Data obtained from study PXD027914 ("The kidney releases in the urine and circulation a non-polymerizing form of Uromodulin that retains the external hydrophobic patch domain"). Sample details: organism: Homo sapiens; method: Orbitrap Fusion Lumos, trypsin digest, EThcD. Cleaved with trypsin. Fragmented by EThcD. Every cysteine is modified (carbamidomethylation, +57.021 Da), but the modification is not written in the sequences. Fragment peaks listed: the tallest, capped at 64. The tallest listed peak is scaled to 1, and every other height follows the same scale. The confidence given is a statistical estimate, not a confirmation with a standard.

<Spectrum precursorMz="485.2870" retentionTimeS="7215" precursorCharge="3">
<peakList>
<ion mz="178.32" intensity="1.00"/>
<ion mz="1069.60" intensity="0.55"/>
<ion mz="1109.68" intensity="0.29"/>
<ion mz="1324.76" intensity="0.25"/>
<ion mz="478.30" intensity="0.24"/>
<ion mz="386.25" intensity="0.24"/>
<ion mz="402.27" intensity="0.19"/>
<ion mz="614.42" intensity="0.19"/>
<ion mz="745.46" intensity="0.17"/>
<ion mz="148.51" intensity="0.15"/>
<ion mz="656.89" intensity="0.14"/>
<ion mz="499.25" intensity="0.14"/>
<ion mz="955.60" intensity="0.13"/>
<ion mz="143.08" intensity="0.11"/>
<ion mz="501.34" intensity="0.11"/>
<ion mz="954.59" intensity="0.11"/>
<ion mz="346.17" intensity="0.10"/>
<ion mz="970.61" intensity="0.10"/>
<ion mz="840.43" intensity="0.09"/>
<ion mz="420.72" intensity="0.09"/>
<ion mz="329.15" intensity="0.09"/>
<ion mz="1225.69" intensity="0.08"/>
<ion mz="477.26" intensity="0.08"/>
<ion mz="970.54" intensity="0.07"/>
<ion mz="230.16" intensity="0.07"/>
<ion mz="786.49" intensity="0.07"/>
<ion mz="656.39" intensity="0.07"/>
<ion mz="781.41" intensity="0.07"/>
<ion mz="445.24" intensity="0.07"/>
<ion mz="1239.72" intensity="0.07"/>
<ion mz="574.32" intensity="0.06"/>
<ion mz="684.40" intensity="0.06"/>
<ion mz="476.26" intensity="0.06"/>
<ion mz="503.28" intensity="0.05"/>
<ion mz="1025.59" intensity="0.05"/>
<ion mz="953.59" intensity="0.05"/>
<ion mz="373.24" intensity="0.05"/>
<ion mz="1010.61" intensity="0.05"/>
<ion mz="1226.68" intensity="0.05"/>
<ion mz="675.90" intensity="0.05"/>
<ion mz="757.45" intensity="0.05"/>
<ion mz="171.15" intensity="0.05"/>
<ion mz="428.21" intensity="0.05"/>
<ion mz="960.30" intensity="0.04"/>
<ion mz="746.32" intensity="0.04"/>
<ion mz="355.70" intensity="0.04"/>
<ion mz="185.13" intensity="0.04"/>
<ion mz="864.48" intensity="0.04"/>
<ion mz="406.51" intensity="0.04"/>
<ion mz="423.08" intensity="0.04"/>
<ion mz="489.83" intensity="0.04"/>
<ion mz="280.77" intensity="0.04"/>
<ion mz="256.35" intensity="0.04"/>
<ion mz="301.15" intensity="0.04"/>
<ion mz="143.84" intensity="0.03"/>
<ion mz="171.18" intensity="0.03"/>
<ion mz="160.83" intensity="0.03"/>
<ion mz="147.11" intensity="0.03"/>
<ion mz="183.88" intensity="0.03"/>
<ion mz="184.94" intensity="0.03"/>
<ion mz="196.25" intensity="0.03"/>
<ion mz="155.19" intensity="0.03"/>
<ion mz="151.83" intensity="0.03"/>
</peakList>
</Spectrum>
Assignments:
mz,ion
147.11,y1 +K
402.27,y4 +GVV
501.34,y5 +V
614.42,y6 +L
745.46,y7 +M
373.24,y7²⁺
955.60,y9 +PL
478.30,y9²⁺
656.39,y13²⁺
230.16,z2 +VK
386.25,z4 +GV
1010.61,z10
1109.68,z11 +V
143.08,b2 +AA
329.15,b4 +GE
428.21,b5 +V
499.25,b6 +A
840.43,b9 +PLM
346.17,c4
445.24,c5 +V
970.54,c10
1069.60,c11 +V
1225.69,c13 +GV
1324.76,c14 +V
301.15,a4
Possible peptides:
- AAGEVAPLMLVGVVK	99%
Chemical formula: C66H116N16O18S
Mass error: +1.2 ppm
Backbone bonds with an ion: 10 of 14
Neutral mass: 1452.839 Da